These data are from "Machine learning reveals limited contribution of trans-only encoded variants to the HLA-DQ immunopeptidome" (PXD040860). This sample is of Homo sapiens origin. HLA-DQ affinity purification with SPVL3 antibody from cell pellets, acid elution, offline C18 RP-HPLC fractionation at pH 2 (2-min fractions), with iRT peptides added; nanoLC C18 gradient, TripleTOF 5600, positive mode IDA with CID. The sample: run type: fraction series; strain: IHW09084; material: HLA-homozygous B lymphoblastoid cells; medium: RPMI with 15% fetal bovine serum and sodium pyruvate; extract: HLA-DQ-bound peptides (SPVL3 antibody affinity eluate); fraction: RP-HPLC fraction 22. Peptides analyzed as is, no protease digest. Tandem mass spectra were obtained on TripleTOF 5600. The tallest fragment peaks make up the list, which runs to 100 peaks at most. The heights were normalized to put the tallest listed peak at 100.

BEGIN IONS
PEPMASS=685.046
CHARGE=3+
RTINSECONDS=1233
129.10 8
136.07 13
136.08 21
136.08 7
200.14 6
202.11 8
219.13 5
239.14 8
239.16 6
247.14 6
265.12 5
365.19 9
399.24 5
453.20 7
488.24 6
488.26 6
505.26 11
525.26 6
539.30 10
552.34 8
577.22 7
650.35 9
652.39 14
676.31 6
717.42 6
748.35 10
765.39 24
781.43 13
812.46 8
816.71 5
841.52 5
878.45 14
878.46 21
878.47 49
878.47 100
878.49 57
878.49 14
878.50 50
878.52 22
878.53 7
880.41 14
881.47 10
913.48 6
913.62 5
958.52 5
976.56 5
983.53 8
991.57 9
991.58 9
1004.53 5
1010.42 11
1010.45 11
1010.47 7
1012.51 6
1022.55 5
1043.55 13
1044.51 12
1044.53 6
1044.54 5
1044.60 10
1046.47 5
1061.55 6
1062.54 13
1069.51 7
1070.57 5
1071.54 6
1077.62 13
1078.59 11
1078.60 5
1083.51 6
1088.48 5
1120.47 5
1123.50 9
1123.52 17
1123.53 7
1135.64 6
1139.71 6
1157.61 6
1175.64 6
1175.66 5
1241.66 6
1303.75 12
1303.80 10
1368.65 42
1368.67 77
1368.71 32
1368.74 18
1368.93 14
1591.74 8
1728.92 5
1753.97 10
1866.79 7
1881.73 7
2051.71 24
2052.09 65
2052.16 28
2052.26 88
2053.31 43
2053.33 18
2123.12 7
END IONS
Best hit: NLKTLNQYSIPEINHRL [90%]
Elemental formula: C91H149N27O27 | Calculated mass: 2052.1116 Da | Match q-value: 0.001 | Protein: Carbohydrate sulfotransferase 11 (CHST11, Q9NPF2) | Neutral mass: 2052.116 Da
Fragment ions: 878.49 [y7], 136.08 [immonium Y], 652.39 [y5], 781.43 [y6], 539.30 [y4], 991.57 [y8], 812.46 [b7], 552.34 [b5-H2O], 1175.64 [b10], 200.14 [a2], 488.26 [b8(2+)], 1241.66 [y10], 1078.60 [y9], 1044.54 [b9-H2O]